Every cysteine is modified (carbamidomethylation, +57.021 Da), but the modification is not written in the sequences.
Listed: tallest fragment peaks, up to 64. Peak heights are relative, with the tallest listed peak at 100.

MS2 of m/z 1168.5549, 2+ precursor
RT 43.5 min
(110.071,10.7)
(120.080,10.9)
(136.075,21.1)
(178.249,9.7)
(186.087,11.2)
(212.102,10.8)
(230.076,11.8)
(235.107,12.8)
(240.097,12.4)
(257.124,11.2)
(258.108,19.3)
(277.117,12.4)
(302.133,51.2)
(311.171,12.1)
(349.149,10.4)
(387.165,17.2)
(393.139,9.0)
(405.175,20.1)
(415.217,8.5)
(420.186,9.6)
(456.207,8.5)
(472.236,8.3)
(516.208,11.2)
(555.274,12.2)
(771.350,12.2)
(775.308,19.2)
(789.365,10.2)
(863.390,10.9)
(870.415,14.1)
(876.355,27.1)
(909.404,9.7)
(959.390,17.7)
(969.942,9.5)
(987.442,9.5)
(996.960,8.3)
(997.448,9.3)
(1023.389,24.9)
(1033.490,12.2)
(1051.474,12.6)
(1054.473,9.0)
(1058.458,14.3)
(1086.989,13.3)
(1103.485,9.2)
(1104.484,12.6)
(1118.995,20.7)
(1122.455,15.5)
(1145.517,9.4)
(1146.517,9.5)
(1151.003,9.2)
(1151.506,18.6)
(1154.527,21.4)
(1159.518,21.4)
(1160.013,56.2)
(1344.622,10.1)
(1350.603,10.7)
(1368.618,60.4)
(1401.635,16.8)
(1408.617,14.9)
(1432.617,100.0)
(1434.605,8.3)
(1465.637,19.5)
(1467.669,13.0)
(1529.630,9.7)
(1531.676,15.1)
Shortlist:
  SDVLGTTDVPNVVMTVTDDDSR 60%
Precursor neutral mass: 2335.095 Da
Ion assignments: b3 302.133 | b9-H2O 870.415 | b6-H2O 555.274 | b8-H2O 771.350 | b8 789.365 | b4 415.217 | b5 472.236

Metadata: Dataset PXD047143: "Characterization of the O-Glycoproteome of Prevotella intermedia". Source organism: Prevotella intermedia ATCC 25611 = DSM 20706. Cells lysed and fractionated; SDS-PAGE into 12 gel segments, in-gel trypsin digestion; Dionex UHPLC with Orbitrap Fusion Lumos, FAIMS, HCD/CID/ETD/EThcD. The sample: strain: ATCC 25611. The digesting enzyme was trypsin. Instrument: Orbitrap Fusion Lumos.